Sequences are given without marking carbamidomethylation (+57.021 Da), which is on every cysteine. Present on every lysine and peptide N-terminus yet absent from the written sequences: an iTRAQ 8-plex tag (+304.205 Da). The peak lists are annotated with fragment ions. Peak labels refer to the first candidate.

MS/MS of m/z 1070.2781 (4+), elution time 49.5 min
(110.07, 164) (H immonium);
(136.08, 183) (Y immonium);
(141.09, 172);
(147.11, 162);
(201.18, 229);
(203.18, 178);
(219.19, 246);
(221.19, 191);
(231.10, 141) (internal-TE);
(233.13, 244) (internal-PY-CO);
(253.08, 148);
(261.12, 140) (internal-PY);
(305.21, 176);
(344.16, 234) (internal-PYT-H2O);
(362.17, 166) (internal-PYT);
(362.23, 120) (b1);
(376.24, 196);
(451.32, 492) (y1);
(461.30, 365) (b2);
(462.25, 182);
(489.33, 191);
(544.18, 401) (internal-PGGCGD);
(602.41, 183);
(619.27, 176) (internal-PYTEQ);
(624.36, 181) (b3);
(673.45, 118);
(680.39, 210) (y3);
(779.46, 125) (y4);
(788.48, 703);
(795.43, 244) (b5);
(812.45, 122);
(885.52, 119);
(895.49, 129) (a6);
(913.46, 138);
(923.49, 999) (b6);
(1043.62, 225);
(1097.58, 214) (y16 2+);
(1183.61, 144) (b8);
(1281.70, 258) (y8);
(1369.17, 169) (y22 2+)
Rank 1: GVYGNQPYTEQPGGCGDPGLYMHLTPEYLVNDK
Confidence: fairly confident, 90%
PTMs: only the fixed ones
Formula: C176[13C]14H285N47[15N]2O59S2
Mass error: +4.1 ppm
Protein match: VWFA domain-containing protein (C7M84_015310, A0A423SR26)
Location: 103-135
Protein's organism: Penaeus vannamei

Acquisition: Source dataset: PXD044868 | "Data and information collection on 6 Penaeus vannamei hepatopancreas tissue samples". The origin of the sample is Penaeus vannamei. Conditions of this sample: material: hepatopancreas; treatment: white spot syndrome virus infection; time: 12 h post infection. Digestion of the proteins employed trypsin. Instrument of acquisition: Q Exactive HF.